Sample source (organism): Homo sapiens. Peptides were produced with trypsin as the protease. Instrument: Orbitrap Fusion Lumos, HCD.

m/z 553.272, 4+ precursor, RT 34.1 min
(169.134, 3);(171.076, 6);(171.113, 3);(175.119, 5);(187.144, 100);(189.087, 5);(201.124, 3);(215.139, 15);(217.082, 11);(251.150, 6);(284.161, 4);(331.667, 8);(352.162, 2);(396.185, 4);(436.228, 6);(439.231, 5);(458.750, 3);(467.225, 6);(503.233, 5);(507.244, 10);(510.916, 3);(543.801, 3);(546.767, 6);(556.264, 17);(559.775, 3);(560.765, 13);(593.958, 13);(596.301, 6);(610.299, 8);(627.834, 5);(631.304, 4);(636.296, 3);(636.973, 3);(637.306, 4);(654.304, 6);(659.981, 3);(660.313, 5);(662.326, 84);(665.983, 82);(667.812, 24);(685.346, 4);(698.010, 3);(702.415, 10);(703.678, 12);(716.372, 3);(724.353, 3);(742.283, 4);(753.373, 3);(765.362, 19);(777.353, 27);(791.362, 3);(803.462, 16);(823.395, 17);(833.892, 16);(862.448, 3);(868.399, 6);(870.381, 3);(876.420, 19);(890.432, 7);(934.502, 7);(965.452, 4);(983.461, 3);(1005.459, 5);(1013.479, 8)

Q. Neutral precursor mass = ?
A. From (m/z − 1.00728) × 4 we get 2209.059 Da.

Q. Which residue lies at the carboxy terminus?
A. R = arginine.

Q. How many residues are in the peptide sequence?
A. It has 18 residues.

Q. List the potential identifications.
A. TLSELHC(cam)DKLHVDPENFR (confident)

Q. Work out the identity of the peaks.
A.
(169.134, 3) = none;(171.076, 6) = none;(171.113, 3) = none;(175.119, 5) = y1;(187.144, 100) = a2;(189.087, 5) = internal SE-CO;(201.124, 3) = internal LS;(215.139, 15) = b2;(217.082, 11) = internal SE;(251.150, 6) = internal LH;(284.161, 4) = b3-H2O;(331.667, 8) = y5^2;(352.162, 2) = internal HVD;(396.185, 4) = none;(436.228, 6) = y3;(439.231, 5) = none;(458.750, 3) = none;(467.225, 6) = internal SELH;(503.233, 5) = none;(507.244, 10) = y8^2;(510.916, 3) = none;(543.801, 3) = none;(546.767, 6) = none;(556.264, 17) = y13^3;(559.775, 3) = none;(560.765, 13) = none;(593.958, 13) = y14^3;(596.301, 6) = none;(610.299, 8) = none;(627.834, 5) = y10^2;(631.304, 4) = none;(636.296, 3) = none;(636.973, 3) = y15^3;(637.306, 4) = y15^3 isotope;(654.304, 6) = none;(659.981, 3) = none;(660.313, 5) = none;(662.326, 84) = y5;(665.983, 82) = y16^3;(667.812, 24) = none;(685.346, 4) = y11^2;(698.010, 3) = none;(702.415, 10) = none;(703.678, 12) = y17^3;(716.372, 3) = none;(724.353, 3) = none;(742.283, 4) = none;(753.373, 3) = none;(765.362, 19) = y12^2;(777.353, 27) = y6;(791.362, 3) = none;(803.462, 16) = none;(823.395, 17) = none;(833.892, 16) = y13^2;(862.448, 3) = none;(868.399, 6) = none;(870.381, 3) = none;(876.420, 19) = y7;(890.432, 7) = y14^2;(934.502, 7) = none;(965.452, 4) = none;(983.461, 3) = none;(1005.459, 5) = none;(1013.479, 8) = y8